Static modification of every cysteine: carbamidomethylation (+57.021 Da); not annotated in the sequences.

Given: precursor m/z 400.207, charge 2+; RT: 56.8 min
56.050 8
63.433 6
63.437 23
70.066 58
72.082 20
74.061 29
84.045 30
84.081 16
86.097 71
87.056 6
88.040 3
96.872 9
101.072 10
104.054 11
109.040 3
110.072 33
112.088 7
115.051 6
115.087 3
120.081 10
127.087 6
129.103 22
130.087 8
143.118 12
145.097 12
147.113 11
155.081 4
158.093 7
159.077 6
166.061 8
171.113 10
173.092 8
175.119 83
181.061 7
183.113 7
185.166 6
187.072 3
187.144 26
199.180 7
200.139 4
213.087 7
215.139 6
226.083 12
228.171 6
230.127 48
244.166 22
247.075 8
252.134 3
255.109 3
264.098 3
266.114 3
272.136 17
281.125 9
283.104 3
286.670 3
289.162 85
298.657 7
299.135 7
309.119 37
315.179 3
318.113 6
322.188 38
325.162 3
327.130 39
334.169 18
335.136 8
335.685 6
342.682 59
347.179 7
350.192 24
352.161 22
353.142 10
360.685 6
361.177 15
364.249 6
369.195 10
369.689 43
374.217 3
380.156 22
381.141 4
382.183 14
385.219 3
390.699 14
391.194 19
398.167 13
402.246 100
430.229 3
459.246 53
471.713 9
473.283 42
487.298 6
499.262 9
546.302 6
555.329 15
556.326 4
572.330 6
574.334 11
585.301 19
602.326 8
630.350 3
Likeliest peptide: [-17.0265]-QNTAINR (99%)
PTMs: cyclisation to pyroglutamate on the N-terminus
Elemental formula: C32H54N12O12
Matched intensity: 40%
Matched peaks: Imm-T 74.061, a(1) 84.045, Imm-L/I 86.097, Imm-N 87.056, Imm-Q 101.072, Imm-R-NH3 112.088, y(1)-NH3 158.093, y(1) 175.119, b(2) 226.083, y(2)-NH3 272.136, y(2) 289.162, a(3) 299.135, b(3)-H2O 309.119, b(3) 327.130, y(6)-H2O 2+ 335.685, b(4)-H2O 380.156, b(4)-NH3 381.141, y(3)-NH3 385.219, b(4) 398.167, y(3) 402.246, y(4) 473.283, y(5)-H2O 556.326, y(5) 574.334

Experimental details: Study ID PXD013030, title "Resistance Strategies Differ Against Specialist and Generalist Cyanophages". The protease here was trypsin. Measured on Q Exactive (HCD).